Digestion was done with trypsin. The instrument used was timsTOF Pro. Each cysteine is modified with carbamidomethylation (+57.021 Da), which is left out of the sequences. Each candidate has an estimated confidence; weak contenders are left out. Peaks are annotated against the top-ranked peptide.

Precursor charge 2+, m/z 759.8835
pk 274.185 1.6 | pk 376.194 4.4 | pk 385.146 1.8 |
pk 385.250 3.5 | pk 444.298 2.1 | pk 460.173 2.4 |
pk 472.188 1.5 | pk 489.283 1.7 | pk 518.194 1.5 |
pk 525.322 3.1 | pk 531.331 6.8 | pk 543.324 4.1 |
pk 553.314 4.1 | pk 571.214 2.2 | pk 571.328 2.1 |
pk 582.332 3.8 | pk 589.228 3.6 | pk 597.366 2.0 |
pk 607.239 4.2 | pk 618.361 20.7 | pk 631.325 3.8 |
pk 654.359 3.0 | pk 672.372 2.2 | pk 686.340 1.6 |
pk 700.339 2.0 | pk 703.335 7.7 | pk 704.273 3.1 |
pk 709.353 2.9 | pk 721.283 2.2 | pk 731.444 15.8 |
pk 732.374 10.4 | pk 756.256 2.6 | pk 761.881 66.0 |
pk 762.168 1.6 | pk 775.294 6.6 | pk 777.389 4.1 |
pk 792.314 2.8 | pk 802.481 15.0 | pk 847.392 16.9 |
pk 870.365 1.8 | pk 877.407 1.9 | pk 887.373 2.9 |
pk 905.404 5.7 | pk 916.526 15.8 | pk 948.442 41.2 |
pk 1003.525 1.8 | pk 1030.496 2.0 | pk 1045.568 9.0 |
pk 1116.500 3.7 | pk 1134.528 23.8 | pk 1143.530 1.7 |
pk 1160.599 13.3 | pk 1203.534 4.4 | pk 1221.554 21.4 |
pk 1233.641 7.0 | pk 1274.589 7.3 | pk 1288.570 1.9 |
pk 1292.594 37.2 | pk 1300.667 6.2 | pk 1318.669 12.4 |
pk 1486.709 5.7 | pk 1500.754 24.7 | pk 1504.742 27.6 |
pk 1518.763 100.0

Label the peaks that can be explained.
y3 (376.19); b4 (385.25); internal-TDDQ (460.17); y4 (489.28); internal-WTDD (518.19); b5-H2O (553.31); b5 (571.33); b6-H2O (654.36); b6 (672.37); y12(2+) (703.34); y6 (732.37); y7 (847.39); y8 (948.44); b9 (1030.50); y9-H2O (1116.50); y9 (1134.53); y10-H2O (1203.53); y10 (1221.55); y11-H2O (1274.59); y11 (1292.59); parent (1518.76)

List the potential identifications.
LLASWTDDQINSR (0.99)

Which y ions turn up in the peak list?
y3, y4, y6, y7, y8, y9, y10, y11 and y12.

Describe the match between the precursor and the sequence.
The m/z should be 759.8810 in theory, so the error is +3.3 ppm.

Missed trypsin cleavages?
No.

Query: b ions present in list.
b4, b5, b6 and b9.